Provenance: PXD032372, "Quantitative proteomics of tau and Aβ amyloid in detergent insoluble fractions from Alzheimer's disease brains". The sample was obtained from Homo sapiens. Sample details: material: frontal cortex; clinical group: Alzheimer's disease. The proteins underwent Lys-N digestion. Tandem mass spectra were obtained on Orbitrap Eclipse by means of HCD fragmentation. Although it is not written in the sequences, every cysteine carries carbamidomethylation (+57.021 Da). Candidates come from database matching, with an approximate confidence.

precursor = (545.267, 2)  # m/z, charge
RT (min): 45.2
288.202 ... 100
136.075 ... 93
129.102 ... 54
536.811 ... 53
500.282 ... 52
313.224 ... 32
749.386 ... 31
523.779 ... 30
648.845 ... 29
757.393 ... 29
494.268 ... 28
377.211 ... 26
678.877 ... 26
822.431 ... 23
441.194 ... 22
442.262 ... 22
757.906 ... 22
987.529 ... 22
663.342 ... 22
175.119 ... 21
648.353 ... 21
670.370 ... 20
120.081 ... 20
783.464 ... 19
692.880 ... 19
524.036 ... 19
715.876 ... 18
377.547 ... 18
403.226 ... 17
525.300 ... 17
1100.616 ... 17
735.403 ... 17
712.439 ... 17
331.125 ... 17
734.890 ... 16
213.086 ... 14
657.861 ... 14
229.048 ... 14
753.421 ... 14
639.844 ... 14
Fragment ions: {"b3": 313.224, "b5": 525.300, "b7": 753.421, "b7++": 377.211, "b7-H2O": 735.403}
First choice: KAIPDLDCAS [probable]
Chemical formula: C45H76N12O17S
Monoisotopic mass: 1088.5172 Da
Share of listed intensity explained: 10%
Observed mass: 1088.519 Da
Residues the ladder does not order: K1-I3, P4-D5, L6-D7, C8-S10